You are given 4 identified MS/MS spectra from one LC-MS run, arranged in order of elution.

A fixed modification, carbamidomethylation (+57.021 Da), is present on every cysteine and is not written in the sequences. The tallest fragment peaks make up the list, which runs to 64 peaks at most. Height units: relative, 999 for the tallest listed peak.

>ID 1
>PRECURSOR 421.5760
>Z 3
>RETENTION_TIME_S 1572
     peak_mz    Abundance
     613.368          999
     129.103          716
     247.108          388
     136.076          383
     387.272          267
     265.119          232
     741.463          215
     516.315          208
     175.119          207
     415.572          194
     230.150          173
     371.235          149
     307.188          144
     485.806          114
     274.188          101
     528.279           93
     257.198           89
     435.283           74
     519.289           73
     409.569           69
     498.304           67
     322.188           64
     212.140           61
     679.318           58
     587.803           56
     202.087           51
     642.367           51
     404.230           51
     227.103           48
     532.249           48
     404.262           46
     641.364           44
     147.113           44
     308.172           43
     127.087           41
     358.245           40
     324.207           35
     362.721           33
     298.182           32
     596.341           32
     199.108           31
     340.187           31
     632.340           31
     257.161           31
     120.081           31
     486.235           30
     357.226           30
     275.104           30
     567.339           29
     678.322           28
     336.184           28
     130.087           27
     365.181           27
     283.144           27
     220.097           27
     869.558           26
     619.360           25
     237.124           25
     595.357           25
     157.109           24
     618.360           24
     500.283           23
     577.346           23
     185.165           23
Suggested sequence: EYTKKPELVR - 99%
Monoisotopic mass: 1261.7030 Da; Taxon: Homo sapiens; Precursor neutral mass: 1261.706 Da
Peak identities: 613.368 (y5), 136.076 (immonium Y), 387.272 (y3), 265.119 (a2), 741.463 (y6), 516.315 (y4), 175.119 (y1), 415.572 (parent-H2O+++), 230.150 (int. TK), 371.235 (y6++), 307.188 (y5++), 485.806 (y8++), 274.188 (y2), 257.198 (int. KK), 435.283 (y7++), 498.304 (y4-H2O), 212.140 (int. TK-H2O), 227.103 (int. PE), 358.245 (int. TKK), 324.207 (y8+++), 362.721 (y6-NH3++), 298.182 (y5-H2O++), 596.341 (y5-NH3), 199.108 (int. PE-CO), 340.187 (int. PEL), 632.340 (b5-H2O), 257.161 (y2-NH3), 275.104 (b2-H2O), 567.339 (y9++), 869.558 (y7), 595.357 (y5-H2O), 157.109 (y1-H2O)

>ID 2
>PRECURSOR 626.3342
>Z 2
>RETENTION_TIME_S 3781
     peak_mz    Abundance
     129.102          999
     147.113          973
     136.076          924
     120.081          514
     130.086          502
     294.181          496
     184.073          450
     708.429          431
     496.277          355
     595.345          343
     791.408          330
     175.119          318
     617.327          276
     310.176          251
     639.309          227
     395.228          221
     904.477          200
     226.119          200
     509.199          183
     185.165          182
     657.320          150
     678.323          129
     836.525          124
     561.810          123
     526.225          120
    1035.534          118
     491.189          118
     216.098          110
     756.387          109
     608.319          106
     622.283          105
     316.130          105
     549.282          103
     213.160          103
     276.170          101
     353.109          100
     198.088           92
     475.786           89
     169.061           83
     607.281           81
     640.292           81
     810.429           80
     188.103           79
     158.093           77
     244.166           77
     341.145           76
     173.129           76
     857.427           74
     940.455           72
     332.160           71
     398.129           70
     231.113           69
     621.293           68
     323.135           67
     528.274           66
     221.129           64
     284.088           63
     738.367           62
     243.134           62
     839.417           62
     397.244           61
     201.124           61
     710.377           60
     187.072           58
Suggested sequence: EGDNKLVTTFK - 99%
Monoisotopic mass: 1250.6507 Da; Taxon: Homo sapiens; Precursor neutral mass: 1250.654 Da
Peak identities: 129.102 (y1-H2O), 147.113 (y1), 120.081 (immonium F), 130.086 (y1-NH3), 294.181 (y2), 708.429 (y6), 496.277 (y4), 595.345 (y5), 617.327 (parent-H2O++), 639.309 (b6-H2O), 395.228 (y3), 185.165 (int. LV-CO), 657.320 (b6), 836.525 (y7), 561.810 (y10++), 526.225 (b5-H2O), 756.387 (b7), 213.160 (int. LV), 276.170 (y2-H2O), 475.786 (y8++), 169.061 (b2-H2O), 640.292 (b6-NH3), 173.129 (int. VT-CO), 398.129 (b4-H2O), 284.088 (b3-H2O), 201.124 (int. VT), 187.072 (b2)

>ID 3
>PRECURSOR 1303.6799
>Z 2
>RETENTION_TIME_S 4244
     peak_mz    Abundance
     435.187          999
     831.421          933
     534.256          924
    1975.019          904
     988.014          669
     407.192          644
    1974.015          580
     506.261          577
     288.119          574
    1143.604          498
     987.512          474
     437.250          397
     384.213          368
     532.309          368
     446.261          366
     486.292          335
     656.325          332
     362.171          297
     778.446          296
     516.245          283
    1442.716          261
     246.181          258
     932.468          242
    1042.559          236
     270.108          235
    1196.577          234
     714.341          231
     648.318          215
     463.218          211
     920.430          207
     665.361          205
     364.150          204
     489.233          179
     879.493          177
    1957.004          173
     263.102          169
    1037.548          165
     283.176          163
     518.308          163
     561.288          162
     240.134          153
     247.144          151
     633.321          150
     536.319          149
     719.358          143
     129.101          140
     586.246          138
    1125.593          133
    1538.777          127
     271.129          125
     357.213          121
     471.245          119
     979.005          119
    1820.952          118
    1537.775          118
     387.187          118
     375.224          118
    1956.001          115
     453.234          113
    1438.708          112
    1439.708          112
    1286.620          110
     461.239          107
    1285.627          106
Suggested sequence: ATDFVVPGPGKVEITYTPSDGTQKV - 90%
Monoisotopic mass: 2605.3275 Da; Taxon: Homo sapiens; Precursor neutral mass: 2605.345 Da
Peak identities: 435.187 (b4), 831.421 (y8), 534.256 (b5), 1975.019 (y19 iso1), 988.014 (y19++ iso1), 407.192 (a4), 1974.015 (y19), 506.261 (a5), 288.119 (b3), 987.512 (y19++), 437.250 (int. PGPGK), 532.309 (y5), 362.171 (int. DFV), 516.245 (b5-H2O), 246.181 (y2), 932.468 (y9), 270.108 (b3-H2O), 1196.577 (y11), 463.218 (int. TDFV), 364.150 (int. TDF), 1957.004 (y19-NH3), 283.176 (int. PGK), 633.321 (b6), 536.319 (int. PGPGKV), 586.246 (int. PSDGTQ), 1538.777 (y14 iso1), 357.213 (y3-NH3), 979.005 (y19-NH3++), 1537.775 (y14), 1956.001 (y19-H2O), 1438.708 (y13), 1439.708 (y13 iso1), 461.239 (int. DFVV)

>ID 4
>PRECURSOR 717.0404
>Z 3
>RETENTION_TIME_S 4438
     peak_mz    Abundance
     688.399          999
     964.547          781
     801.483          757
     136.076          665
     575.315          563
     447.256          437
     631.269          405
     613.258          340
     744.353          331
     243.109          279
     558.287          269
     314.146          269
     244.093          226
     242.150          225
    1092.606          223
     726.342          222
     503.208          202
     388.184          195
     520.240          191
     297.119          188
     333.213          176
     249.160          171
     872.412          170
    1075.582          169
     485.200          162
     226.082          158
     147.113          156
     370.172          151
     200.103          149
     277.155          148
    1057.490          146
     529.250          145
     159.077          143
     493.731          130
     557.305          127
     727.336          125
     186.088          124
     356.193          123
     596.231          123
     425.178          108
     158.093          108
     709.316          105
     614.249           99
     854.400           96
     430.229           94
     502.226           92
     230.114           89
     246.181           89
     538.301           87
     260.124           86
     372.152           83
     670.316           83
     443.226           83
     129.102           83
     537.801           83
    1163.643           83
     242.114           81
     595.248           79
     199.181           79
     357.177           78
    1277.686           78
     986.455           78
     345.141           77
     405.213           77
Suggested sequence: TGTQDQIQNAQYLLQNSVK - 99%
Monoisotopic mass: 2148.0811 Da; Taxon: Homo sapiens; Precursor neutral mass: 2148.099 Da
Peak identities: 688.399 (y6), 964.547 (y8), 801.483 (y7), 136.076 (immonium Y), 575.315 (y5), 447.256 (y4), 631.269 (b6), 613.258 (b6-H2O), 744.353 (b7), 243.109 (int. QN), 558.287 (y5-NH3), 314.146 (int. QNA), 244.093 (int. QD), 242.150 (int. QI), 1092.606 (y9), 726.342 (b7-H2O), 503.208 (b5), 388.184 (b4), 333.213 (y3), 249.160 (int. YL-CO), 872.412 (b8), 1075.582 (y9-NH3), 485.200 (b5-H2O), 147.113 (y1), 370.172 (b4-H2O), 200.103 (int. AQ), 277.155 (int. YL), 1057.490 (b10), 159.077 (b2), 557.305 (y5-H2O), 186.088 (int. NA), 356.193 (int. IQN), 158.093 (int. NA-CO), 854.400 (b8-H2O), 430.229 (y4-NH3), 230.114 (int. TQ), 246.181 (y2), 538.301 (y9-H2O++ iso1), 260.124 (b3), 372.152 (int. QDQ), 443.226 (int. LQNS), 129.102 (y1-H2O), 537.801 (y9-H2O++), 1163.643 (y10), 242.114 (b3-H2O), 357.177 (int. DQI), 1277.686 (y11), 986.455 (b9), 345.141 (int. TQD), 405.213 (int. QYL)

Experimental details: Sample from Homo sapiens. Conditions of this sample: clinical group: histologically normal; time: fetal; material: liver; extract: basic reversed-phase peptide fractionation; method: basic reversed-phase fractionation, LTQ Orbitrap Elite; fraction: 17. Ions fragmented via HCD.